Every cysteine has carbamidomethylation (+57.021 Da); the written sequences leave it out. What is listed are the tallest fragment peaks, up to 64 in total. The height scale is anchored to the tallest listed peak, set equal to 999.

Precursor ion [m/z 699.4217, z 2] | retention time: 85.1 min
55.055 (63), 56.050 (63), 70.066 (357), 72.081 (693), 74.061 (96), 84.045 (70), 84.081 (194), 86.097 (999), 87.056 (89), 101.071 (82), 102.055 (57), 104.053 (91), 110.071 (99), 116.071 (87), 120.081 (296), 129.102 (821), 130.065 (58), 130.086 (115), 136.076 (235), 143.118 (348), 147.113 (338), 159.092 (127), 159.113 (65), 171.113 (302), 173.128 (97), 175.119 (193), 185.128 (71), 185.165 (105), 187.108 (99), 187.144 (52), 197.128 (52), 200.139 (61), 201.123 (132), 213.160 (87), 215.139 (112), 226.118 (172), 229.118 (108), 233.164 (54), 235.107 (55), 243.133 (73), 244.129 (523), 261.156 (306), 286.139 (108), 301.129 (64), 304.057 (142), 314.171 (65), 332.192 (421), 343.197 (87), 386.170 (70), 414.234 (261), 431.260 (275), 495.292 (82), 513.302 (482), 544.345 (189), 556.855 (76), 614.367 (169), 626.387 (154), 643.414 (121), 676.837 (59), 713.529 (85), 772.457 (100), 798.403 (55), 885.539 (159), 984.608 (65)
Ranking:
1. AVDKVLEVLVANK (confident)
PTMs: none
Precursor mass error: -0.1 ppm
Intensity explained: 72%
Cleavages seen: 11 of 12
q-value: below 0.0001
Source protein: Hsp60-like protein (CNAG_03891, J9VJ21)
Protein positions: 149-161
Observed mass: 1396.829 Da
Peak identities: {"147.113": "y1", "261.156": "y2", "332.192": "y3", "431.260": "y4", "544.345": "y5", "643.414": "y6", "772.457": "y7", "885.539": "y8", "984.608": "y9", "556.855": "y10^2", "614.367": "y11^2", "171.113": "b2", "286.139": "b3", "414.234": "b4", "513.302": "b5", "626.387": "b6", "129.102": "y1-18", "130.086": "y1-17", "244.129": "y2-17", "495.292": "b5-18", "143.118": "a2", "185.165": "VL-28 internal", "201.123": "EV-28 internal", "213.160": "VL internal", "215.139": "LE-28 internal", "229.118": "EV internal", "243.133": "LE internal", "343.197": "VDK internal", "72.081": "immonium V", "84.045": "immonium E-18", "84.081": "immonium K-17", "86.097": "immonium L/I", "87.056": "immonium N", "102.055": "immonium E"}

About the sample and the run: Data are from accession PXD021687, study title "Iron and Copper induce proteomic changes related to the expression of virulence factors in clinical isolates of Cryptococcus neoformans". Sample from Cryptococcus neoformans VNI. Sample conditions: strain: clinical isolate 2807 (VNI); material: cytoplasmic protein extract of yeast cells; medium: minimal medium. Proteins were digested with trypsin. Measured on Q Exactive HF.